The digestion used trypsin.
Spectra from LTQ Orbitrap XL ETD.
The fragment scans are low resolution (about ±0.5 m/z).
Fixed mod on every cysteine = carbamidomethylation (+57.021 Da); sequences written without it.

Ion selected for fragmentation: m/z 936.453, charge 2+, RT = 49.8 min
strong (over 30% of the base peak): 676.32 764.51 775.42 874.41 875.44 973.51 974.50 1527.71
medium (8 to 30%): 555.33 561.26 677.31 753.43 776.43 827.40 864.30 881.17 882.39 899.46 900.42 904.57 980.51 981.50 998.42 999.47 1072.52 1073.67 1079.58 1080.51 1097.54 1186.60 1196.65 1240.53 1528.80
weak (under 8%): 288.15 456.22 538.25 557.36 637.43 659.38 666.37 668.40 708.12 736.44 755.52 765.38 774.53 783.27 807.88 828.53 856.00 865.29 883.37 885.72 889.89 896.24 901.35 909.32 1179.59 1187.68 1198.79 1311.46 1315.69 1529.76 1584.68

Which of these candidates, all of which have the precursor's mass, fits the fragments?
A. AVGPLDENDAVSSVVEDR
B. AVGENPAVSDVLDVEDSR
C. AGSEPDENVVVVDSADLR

Option C. How many b and y ions does each candidate match? 2 for A, 1 for B and 20 for C.

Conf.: very high, 99%
Fragment assignments:
288.15	y2+
456.22	y4-H2O+
557.36	b6+
561.26	y5+
659.38	y6-NH3+
676.32	y6+
677.31	y6+ isotope
755.52	y14-H2O++
764.51	y14++
775.42	y7+
776.43	y7+ isotope
783.27	b8-NH3+
874.41	y8+
875.44	y8+ isotope
899.46	b9+
900.42	b9+ isotope
973.51	y9+
974.50	y9+ isotope
980.51	b10-H2O+
981.50	b10-H2O+ isotope
998.42	b10+
999.47	b10+ isotope
1072.52	y10+
1073.67	y10+ isotope
1079.58	b11-H2O+
1080.51	b11-NH3+
1097.54	b11+
1179.59	b12-NH3+
1186.60	y11+
1187.68	y11+ isotope
1196.65	b12+
1311.46	b13+
1315.69	y12+
1527.71	y14+
1528.80	y14+ isotope
1584.68	b16+